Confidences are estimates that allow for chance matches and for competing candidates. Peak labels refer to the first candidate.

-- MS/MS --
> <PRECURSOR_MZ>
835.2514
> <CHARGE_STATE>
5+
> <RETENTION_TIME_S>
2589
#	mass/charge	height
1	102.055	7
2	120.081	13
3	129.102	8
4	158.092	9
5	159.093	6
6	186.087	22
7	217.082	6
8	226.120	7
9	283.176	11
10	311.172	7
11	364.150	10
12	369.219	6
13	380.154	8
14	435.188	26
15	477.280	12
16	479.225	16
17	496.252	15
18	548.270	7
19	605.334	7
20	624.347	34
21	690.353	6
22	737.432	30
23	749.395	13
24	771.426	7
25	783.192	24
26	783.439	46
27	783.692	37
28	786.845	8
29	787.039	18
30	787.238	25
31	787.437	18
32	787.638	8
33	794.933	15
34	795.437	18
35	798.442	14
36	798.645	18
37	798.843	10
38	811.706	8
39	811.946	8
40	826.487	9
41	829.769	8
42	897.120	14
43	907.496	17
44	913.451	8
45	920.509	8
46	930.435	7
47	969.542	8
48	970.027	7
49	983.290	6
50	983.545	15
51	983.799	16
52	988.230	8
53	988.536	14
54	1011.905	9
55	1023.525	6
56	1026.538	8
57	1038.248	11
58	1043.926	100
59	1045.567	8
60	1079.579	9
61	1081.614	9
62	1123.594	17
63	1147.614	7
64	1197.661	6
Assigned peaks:
m/z 477.28: y4
m/z 624.35: y5 +F
m/z 737.43: y6 +I
m/z 369.22: y6++
m/z 1079.58: y9 +NEV
m/z 794.93: y14++
m/z 907.50: y16++ +PQ
m/z 605.33: y16+++
m/z 1081.61: y30+++
m/z 186.09: b2 +NA
m/z 496.25: b6
m/z 930.44: b10
m/z 129.10: y1-H2O
m/z 380.15: b5-NH3
m/z 479.23: b6-NH3
m/z 158.09: a2
m/z 226.12: internal AGP
m/z 311.17: internal GPGV
m/z 364.15: internal SEF
m/z 435.19: internal SEFA
m/z 102.06: imm. E
m/z 120.08: imm. F
m/z 795.44: y14++ iso1
Best candidate: NAGPGVSEFAIPAGTSAVRLTYKAPQPDAIINEVIFSSRK
Confidence: fairly confident, 90%
Elemental formula: C187H299N51O57 | Theoretical neutral mass: 4171.2066 Da | Mass error: +3.4 ppm | Bonds covered: 9 of 39 | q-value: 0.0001 | Precursor neutral mass: 4171.221 Da

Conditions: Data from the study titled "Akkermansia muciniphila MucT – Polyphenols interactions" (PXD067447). Taxonomy: Akkermansia muciniphila ATCC BAA-835. Conditions of this sample: strain: MucT (ATCC BAA-835); material: cells; medium: basal medium; treatment: vehicle control; time: 12 h. Proteolysis: trypsin. Instrument: Orbitrap Exploris 480 (fragmentation by HCD).